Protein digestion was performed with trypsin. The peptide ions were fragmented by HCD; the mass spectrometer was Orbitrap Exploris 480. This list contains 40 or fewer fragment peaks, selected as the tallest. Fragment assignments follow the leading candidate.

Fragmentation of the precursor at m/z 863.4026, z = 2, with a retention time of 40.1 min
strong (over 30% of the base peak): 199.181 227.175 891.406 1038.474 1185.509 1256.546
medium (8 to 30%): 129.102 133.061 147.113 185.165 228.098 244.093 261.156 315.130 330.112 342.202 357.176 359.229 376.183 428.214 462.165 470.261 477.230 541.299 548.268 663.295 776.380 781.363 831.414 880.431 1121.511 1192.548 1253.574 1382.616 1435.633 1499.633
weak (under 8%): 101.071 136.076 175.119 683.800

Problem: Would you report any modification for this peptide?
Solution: The answer is yes: oxidation on M6.

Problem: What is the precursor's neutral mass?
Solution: First m/z − 1.00728, then × 2: 1724.791 Da.

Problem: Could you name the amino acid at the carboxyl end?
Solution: Lysine, K.

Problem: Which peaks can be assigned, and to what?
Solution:
  147.113 y1+ +K
  261.156 y2+ +N
  376.183 y3+ +D
  477.230 y4+ +T
  548.268 y5+ +A
  663.295 y6+ +D
  776.380 y7+ +L
  891.406 y8+ +D
  1038.474 y9+ +F
  1185.509 y10+ +M(ox)
  1256.546 y11+ +A
  1499.633 y13+ +DQ
  227.175 b2+ +LI
  342.202 b3+ +D
  470.261 b4+ +Q
  541.299 b5+ +A
  129.102 y1-H2O+
  1121.511 y10-CH4SO+
  1192.548 y11-CH4SO+
  683.800 y12-H2O++
  1435.633 y13-CH4SO+
  199.181 a2+
  244.093 DQ internal
  315.130 DQA internal
  357.176 IDQ internal
  428.214 IDQA internal
  462.165 DQAM(ox) internal
  101.071 immonium Q

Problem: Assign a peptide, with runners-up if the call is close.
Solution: LIDQAM(ox)FDLDATDNK (0.99)